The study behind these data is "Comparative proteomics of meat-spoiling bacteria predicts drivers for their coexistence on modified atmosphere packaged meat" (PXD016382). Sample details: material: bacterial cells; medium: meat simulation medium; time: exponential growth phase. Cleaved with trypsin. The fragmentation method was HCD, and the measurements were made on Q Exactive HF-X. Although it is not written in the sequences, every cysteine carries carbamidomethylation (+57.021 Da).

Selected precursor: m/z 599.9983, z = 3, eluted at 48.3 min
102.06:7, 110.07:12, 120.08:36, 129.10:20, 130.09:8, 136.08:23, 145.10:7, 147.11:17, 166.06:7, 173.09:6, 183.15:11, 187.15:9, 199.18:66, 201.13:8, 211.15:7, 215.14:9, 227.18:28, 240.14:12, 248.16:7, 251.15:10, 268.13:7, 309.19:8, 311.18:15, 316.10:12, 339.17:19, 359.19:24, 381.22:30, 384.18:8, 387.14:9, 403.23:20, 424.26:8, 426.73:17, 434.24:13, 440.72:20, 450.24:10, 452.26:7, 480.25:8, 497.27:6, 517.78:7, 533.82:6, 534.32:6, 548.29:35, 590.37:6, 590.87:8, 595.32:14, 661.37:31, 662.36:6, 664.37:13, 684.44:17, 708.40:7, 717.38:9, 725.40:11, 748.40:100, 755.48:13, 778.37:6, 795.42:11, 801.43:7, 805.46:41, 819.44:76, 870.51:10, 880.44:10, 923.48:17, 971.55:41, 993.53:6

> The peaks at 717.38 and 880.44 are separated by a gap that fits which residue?
gap=163.06; residue=tyrosine (Y); residue mass=163.06

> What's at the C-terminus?
Lysine, K.

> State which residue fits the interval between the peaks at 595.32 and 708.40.
A difference of 113.08 is observed; it matches leucine or isoleucine (L/I), residue mass 113.08.

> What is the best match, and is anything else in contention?
#1 IHTVHEYLPIAEFTK [0.99]

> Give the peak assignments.
147.11: y(1)
248.16: y(2)
595.32: y(5)
708.40: y(6)
805.46: y(7)
403.23: y(7)++
251.15: b(2)
717.38: b(6)
359.19: b(6)++
880.44: b(7)
440.72: b(7)++
993.53: b(8)
497.27: b(8)++
129.10: y(1)-H2O
130.09: y(1)-NH3
102.06: immonium E
110.07: immonium H
120.08: immonium F
136.08: immonium Y

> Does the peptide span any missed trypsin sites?
It has none.

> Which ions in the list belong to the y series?
y1, y2, y5, y6 and y7.

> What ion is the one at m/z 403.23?
m/z 403.23 = y(7)++; the last 7 residues (PIAEFTK), charge 2+.